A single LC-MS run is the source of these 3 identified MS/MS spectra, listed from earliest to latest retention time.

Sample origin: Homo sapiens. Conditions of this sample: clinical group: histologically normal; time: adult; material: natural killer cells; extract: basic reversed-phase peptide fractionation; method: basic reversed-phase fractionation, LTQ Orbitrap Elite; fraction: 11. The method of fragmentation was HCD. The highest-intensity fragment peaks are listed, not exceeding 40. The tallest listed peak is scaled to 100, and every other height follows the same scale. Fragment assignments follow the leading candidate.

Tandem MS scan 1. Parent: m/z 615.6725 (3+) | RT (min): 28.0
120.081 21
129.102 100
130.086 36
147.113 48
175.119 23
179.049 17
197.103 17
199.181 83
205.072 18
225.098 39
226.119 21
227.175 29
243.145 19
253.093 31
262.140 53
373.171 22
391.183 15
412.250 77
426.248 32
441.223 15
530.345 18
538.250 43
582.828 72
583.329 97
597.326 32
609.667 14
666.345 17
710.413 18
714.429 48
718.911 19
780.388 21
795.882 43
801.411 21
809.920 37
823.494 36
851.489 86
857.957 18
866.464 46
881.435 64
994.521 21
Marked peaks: immonium F (120.08) | y1-H2O (129.10) | y1-NH3 (130.09) | y1 (147.11) | internal SH-CO (197.10) | a2 (199.18) | internal SH (225.10) | b2 (227.18) | internal NK (243.15) | y2 (262.14) | y3-H2O (373.17) | y3 (391.18) | b7 2+ (426.25) | y7 2+ (441.22) | b4 (530.35) | y4 (538.25) | precursor-H2O 3+ (609.67) | y5 (666.35) | b6 (714.43) | b12-H2O 2+ (718.91) | y6 (780.39) | y13-NH3 2+ (801.41) | y13 2+ (809.92) | a7 (823.49) | b7 (851.49) | y14-NH3 2+ (857.96) | y14 2+ (866.46) | y7 (881.44) | y8 (994.52)
Possible sequences:
- ILFRPSHLTNKFEDK - almost certain, 99%
Bonds covered: 12 of 14; Protein: Protein disulfide-isomerase A3 (PDIA3, P30101); Neutral mass: 1843.996 Da

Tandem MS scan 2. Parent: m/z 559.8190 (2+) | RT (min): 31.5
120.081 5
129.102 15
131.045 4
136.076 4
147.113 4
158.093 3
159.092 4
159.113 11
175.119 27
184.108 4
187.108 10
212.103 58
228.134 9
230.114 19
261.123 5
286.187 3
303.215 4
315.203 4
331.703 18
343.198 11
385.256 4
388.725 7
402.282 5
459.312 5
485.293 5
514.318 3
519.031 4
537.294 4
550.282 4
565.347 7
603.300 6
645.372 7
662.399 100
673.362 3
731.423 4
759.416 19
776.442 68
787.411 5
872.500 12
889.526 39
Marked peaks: b1 (131.05) | immonium Y (136.08) | y1-NH3 (158.09) | y1 (175.12) | b2-H2O (212.10) | internal LN (228.13) | b2 (230.11) | internal PY (261.12) | y2-NH3 (286.19) | y2 (303.22) | a3 (315.20) | y5 2+ (331.70) | b3 (343.20) | y3-NH3 (385.26) | y6 2+ (388.73) | y3 (402.28) | y4 (565.35) | y5-NH3 (645.37) | y5 (662.40) | y6-NH3 (759.42) | y6 (776.44) | y7-NH3 (872.50) | y7 (889.53)
Possible sequences:
- (+43.01)-SVLNPYVKR - almost certain, 99%
Bonds covered: 8 of 8; Protein: ATP synthase peripheral stalk subunit OSCP, mitochondrial (ATP5PO, P48047); Neutral mass: 1117.623 Da

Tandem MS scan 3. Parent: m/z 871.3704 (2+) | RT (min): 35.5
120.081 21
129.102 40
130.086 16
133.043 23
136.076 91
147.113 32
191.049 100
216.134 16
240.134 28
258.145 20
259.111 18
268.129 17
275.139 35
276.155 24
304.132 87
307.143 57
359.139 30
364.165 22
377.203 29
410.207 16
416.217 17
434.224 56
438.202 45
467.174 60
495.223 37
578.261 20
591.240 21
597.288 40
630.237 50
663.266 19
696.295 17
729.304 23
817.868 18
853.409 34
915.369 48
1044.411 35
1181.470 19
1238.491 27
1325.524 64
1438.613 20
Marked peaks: y1-H2O (129.10) | y1-NH3 (130.09) | immonium C(cam) (133.04) | immonium Y (136.08) | y1 (147.11) | b1 (191.05) | b2-CH4SO (240.13) | internal LSG (258.15) | b2 (304.13) | y2 (307.14) | y3 (467.17) | y9 2+ (591.24) | y4 (630.24) | y11 2+ (663.27) | y5 (729.30) | y7 (915.37) | y8 (1044.41) | y9 (1181.47) | y10 (1238.49) | y11 (1325.52) | y12 (1438.61)
Possible sequences:
- (+43.01)-M(+15.99)LLSGHEGEVYC(+57.02)C(+57.02)K - almost certain, 99%
Bonds covered: 12 of 13; Protein: U5 small nuclear ribonucleoprotein 40 kDa protein (SNRNP40, Q96DI7); Neutral mass: 1740.726 Da